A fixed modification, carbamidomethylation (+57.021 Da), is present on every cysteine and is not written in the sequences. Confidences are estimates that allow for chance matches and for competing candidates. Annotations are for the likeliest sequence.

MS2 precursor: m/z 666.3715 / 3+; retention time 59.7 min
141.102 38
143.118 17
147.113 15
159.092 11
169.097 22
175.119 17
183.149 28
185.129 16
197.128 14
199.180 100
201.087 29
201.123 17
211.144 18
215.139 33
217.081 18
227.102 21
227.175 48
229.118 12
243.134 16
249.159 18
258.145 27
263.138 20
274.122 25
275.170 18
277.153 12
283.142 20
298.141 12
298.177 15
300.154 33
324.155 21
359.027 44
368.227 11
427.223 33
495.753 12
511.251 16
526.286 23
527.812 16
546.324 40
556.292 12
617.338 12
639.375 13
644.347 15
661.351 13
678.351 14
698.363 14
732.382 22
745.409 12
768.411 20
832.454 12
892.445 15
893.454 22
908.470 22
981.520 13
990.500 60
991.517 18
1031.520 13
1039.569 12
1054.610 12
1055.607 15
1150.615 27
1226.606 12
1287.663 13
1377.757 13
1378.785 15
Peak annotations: 147.11 (y1), 275.17 (y2), 546.32 (y5), 661.35 (y6), 732.38 (y7), 1150.62 (y11), 1287.66 (y12), 227.18 (b2), 258.15 (y2-NH3), 199.18 (a2), 300.15 (internal AEV)
Interpretation: ILAEVLAHGYVVADTGLQK
Posterior probability: 90%
PTMs: none
Formula: C91H149N23O27
Calculated monoisotopic mass: 1996.0993 Da
Matched intensity: 26%
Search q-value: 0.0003
From protein: Protein vip1 (MMYC01_209244, A0A175VS59)
Protein's organism: Madurella mycetomatis
Stretches of unproven order: A3-A7, G9-V12, T15-L17

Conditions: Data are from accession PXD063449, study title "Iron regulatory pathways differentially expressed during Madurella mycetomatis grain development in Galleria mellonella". The sample analysed here came from Madurella mycetomatis. Cleavage enzyme: trypsin. Spectra were recorded on Q Exactive using HCD fragmentation.